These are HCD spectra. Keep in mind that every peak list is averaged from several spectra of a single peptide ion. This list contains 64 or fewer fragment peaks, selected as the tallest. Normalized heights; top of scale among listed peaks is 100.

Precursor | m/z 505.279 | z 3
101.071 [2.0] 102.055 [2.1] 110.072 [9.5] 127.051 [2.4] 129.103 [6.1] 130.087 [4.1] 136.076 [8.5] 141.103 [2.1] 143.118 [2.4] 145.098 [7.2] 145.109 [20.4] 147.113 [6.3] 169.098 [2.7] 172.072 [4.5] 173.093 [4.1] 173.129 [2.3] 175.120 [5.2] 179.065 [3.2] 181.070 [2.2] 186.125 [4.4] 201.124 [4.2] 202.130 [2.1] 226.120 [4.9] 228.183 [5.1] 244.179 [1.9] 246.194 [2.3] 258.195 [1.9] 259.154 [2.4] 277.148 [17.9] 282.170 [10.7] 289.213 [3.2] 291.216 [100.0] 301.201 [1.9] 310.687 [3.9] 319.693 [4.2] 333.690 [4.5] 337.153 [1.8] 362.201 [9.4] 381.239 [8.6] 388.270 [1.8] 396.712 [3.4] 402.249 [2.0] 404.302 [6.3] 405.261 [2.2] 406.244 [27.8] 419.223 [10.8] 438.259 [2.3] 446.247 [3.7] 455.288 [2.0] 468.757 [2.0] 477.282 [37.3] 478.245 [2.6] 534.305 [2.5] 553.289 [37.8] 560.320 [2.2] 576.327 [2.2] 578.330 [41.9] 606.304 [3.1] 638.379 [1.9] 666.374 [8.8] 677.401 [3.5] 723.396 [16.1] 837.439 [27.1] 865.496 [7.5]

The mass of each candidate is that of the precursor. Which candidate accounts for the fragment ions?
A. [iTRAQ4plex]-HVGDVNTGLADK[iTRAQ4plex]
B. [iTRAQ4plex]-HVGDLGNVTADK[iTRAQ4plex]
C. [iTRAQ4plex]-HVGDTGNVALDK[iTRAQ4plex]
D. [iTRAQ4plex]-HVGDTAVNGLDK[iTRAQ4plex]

Candidate B.

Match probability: 99%
What each peak is: 110.072 imm. H | 145.098 internal TA-CO | 145.109 intact tag | 172.072 internal GN | 173.093 internal TA | 173.129 internal VT-CO | 201.124 internal VT | 277.148 b4++ | 282.170 b1 | 291.216 y1 | 333.690 b5++ | 362.201 b6++ | 381.239 b2 | 406.244 y2 | 419.223 b7++ | 438.259 b3 | 468.757 b8++ | 477.282 y3 | 553.289 b4 | 560.320 y4-H2O | 578.330 y4 | 638.379 a5 | 666.374 b5 | 677.401 y5 | 723.396 b6 | 837.439 b7